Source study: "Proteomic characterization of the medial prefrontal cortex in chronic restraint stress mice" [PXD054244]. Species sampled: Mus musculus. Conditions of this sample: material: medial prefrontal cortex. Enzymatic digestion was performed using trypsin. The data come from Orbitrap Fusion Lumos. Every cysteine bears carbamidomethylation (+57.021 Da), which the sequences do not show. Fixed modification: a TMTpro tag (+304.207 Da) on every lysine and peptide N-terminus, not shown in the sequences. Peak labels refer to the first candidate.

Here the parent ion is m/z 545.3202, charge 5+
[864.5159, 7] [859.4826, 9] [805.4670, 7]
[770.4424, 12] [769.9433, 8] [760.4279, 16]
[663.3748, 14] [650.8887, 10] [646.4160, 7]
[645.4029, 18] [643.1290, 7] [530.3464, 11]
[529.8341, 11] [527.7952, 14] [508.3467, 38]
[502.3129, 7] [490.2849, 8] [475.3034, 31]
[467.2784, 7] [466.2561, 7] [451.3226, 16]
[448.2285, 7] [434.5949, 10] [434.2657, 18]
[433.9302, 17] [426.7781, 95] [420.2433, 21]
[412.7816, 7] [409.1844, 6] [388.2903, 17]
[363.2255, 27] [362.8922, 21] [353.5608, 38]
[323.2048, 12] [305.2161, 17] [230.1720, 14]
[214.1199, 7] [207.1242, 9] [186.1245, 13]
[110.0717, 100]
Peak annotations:
mz,ion
451.3226,y1 +K
508.3467,y2 +G
645.4029,y3 +H
323.2048,y3 2+
760.4279,y4 +D
420.2433,b1 +D
426.7781,b2 2+ +K
475.3034,b3 2+ +P
362.8922,b4 3+ +H
433.9302,b6 3+ +VN
770.4424,b9-NH3 2+
186.1245,int. VN-CO
214.1199,int. VN
409.1844,int. GHVD
110.0717,imm(H)
305.2161,whole tag
363.2255,b4 3+ M+1
434.2657,b6 3+ M+1
Rank 1: DKPHVNVGTIGHVDHGK, 99%
Modified residues: only the fixed ones | Calculated monoisotopic mass: 2721.5496 Da | Bond coverage: 9 of 16 | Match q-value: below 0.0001 | Protein: Elongation factor Tu, mitochondrial (Tufm, Q8BFR5) | Location: 54-70 | Species: Mus musculus | Order taken from the database: V5-N6, V7-V13